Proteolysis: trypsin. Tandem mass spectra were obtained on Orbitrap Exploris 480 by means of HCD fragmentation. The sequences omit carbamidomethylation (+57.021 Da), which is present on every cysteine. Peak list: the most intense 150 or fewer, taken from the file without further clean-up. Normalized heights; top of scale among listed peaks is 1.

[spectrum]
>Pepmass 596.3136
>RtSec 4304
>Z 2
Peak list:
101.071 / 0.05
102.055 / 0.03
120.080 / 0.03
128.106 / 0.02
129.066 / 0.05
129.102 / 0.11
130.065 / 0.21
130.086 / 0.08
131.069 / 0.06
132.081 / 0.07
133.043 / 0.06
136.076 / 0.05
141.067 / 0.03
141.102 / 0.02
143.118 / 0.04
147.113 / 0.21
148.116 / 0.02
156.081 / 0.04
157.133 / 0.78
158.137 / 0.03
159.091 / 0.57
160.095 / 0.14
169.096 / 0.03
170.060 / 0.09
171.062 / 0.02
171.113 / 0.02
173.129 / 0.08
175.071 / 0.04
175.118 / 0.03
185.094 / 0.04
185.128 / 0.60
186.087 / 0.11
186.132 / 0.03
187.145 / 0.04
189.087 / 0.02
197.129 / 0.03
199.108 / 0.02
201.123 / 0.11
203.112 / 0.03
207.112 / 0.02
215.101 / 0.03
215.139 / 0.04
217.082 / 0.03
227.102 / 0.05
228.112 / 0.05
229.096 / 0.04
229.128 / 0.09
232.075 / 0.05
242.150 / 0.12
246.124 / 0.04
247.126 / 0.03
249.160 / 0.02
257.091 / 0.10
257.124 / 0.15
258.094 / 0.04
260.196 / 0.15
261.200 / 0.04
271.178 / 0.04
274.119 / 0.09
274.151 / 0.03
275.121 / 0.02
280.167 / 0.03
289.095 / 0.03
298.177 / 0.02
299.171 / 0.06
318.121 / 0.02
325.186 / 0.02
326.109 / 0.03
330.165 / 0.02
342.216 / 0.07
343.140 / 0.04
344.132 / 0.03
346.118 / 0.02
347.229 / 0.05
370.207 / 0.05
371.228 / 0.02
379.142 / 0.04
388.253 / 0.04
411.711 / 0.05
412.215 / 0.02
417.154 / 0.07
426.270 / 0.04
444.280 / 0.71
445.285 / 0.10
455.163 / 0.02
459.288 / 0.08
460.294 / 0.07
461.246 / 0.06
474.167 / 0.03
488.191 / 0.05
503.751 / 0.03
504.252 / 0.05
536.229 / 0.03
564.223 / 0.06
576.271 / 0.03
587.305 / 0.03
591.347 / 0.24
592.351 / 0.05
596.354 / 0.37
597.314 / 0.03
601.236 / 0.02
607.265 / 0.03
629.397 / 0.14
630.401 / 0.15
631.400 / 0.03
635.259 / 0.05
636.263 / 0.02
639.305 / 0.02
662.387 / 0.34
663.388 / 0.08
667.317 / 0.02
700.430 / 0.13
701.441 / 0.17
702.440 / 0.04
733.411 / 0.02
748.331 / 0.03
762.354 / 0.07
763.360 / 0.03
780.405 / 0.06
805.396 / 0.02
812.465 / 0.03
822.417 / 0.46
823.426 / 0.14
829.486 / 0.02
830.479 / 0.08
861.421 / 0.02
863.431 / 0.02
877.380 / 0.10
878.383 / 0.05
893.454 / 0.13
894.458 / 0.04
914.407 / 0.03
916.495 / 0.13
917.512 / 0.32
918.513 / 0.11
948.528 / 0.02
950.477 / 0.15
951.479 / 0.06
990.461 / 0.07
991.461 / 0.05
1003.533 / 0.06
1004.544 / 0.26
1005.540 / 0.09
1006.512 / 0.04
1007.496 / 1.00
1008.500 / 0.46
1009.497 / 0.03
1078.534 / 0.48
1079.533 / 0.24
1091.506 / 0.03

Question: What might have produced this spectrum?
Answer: IAGGACAFPSIK
Estimated probability: 99%

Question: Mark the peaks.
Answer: 101.07 [AG-CO internal] | 120.08 [imm. F] | 129.07 [AG internal] | 129.10 [y1-H2O] | 130.09 [y1-NH3] | 133.04 [imm. C(cam)] | 147.11 [y1] | 148.12 [y1 13C] | 157.13 [a2] | 158.14 [a2 13C] | 185.09 [PS internal] | 185.13 [b2] | 186.09 [AGG internal] | 186.13 [b2 13C] | 232.08 [AC internal] | 242.15 [b3] | 257.12 [AGGA internal] | 260.20 [y2] | 261.20 [y2 13C] | 271.18 [a4] | 280.17 [PSI-H2O internal] | 289.10 [GAC internal] | 298.18 [PSI internal] | 299.17 [b4] | 342.22 [a5] | 346.12 [GGAC internal] | 347.23 [y3] | 370.21 [b5] | 379.14 [CAF internal] | 411.71 [y7++] | 412.22 [y7++ 13C] | 426.27 [y4-H2O] | 444.28 [y4] | 445.29 [y4 13C] | 504.25 [y10++] | 587.31 [parent-H2O++] | 591.35 [y5] | 592.35 [y5 13C] | 662.39 [y6] | 663.39 [y6 13C] | 805.40 [y7-NH3] | 822.42 [y7] | 823.43 [y7 13C] | 893.45 [y8] | 894.46 [y8 13C] | 950.48 [y9] | 951.48 [y9 13C] | 990.46 [y10-NH3] | 991.46 [y10-NH3 13C] | 1007.50 [y10] | 1008.50 [y10 13C] | 1009.50 [y10 13C2] | 1078.53 [y11] | 1079.53 [y11 13C]
Likely co-fragmented peptide: VTIDWDTGQR [z=2] - 175.12 [y1] | 201.12 [b2] | 461.25 [y4] | 576.27 [y5] | 762.35 [y6] | 877.38 [y7] | 1091.51 [y9]